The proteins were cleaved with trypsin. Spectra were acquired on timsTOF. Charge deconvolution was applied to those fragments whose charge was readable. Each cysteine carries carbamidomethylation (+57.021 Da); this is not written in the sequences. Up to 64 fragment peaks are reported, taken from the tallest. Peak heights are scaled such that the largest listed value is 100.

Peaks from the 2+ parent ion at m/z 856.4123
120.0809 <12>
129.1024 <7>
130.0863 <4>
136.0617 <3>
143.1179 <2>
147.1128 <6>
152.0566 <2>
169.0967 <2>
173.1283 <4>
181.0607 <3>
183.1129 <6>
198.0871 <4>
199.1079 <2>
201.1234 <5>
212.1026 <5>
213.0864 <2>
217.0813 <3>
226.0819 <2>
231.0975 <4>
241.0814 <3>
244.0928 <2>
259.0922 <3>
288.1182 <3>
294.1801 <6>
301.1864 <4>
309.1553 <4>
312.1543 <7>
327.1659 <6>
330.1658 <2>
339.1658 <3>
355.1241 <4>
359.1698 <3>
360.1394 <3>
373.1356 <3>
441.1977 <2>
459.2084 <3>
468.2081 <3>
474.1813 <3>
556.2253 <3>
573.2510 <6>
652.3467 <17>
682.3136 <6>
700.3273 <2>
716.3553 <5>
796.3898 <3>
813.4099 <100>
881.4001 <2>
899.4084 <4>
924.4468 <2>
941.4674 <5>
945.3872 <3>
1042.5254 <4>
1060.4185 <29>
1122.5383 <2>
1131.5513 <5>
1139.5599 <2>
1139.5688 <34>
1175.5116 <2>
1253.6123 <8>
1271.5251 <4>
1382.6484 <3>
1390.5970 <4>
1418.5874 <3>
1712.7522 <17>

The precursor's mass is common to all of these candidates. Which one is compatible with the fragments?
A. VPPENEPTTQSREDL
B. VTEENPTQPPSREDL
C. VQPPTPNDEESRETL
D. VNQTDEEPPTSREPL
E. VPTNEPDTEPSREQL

The answer is B.

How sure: high
Peak identities:
- 716.3553: y6
- 813.4099: y7 +P
- 941.4674: y8 +Q
- 1042.5254: y9 +T
- 1139.5688: y10 +P
- 1253.6123: y11 +N
- 1382.6484: y12 +E
- 201.1234: b2 +VT
- 330.1658: b3 +E
- 459.2084: b4 +E
- 573.2510: b5 +N
- 899.4084: b8 +PTQ
- 796.3898: y7-NH3
- 924.4468: y8-NH3
- 1122.5383: y10-NH3
- 183.1129: b2-H2O
- 312.1543: b3-H2O
- 441.1977: b4-H2O
- 556.2253: b5-NH3
- 881.4001: b8-H2O
- 173.1283: a2
- 199.1079: int. PT
- 212.1026: int. NP
- 213.0864: int. TE-H2O
- 226.0819: int. EN-H2O
- 231.0975: int. TE
- 241.0814: int. EE-H2O
- 244.0928: int. EN
- 259.0922: int. EE
- 309.1553: int. PTQ-H2O
- 327.1659: int. PTQ
- 355.1241: int. EEN-H2O
- 360.1394: int. TEE
- 373.1356: int. EEN
- 474.1813: int. TEEN
- 682.3136: int. PPSRED